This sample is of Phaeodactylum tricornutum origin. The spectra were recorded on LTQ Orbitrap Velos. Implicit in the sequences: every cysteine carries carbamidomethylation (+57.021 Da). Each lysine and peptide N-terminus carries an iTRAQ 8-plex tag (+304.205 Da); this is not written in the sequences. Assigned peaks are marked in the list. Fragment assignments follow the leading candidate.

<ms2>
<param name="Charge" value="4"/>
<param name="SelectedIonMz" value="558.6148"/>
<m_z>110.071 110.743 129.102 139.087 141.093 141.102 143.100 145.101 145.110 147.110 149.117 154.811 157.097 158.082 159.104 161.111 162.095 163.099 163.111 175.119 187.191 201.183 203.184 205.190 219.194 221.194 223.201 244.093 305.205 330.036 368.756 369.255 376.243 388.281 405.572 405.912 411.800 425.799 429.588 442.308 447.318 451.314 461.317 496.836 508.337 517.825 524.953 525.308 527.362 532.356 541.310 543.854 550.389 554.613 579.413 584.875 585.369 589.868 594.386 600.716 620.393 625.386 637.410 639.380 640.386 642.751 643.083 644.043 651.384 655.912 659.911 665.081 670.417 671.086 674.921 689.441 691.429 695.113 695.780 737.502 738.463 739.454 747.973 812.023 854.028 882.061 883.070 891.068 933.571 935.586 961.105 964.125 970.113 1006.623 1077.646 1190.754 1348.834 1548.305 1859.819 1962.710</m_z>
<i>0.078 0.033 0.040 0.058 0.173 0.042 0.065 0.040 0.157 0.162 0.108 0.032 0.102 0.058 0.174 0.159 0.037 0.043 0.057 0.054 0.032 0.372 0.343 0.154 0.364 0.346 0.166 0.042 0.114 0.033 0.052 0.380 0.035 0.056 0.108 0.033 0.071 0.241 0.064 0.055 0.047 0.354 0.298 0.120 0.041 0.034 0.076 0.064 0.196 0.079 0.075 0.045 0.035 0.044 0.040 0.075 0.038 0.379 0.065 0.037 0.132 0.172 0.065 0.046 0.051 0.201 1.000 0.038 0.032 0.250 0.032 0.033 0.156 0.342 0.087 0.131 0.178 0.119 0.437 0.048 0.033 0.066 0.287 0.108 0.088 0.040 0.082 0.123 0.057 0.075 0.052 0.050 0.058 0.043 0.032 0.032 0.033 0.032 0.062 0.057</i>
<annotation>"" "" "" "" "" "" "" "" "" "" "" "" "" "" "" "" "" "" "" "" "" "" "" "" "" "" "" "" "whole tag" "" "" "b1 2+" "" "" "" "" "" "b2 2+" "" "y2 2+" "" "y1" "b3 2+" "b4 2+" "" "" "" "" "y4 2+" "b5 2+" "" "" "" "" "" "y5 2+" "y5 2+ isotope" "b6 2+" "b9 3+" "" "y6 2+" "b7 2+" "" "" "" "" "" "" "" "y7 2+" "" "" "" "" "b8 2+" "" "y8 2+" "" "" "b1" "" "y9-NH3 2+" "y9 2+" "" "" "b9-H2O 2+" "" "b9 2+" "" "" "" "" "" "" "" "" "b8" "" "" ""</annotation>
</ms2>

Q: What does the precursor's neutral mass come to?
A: It comes to 2230.430 Da, via (m/z − 1.00728) × 4.

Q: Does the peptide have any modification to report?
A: No.

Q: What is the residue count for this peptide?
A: It has 10 residues.

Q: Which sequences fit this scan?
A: KLAAADAVKK
Confidence in the match: 0.99

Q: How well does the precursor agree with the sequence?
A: Using the theoretical m/z of 558.6185, one obtains an error of -6.6 ppm.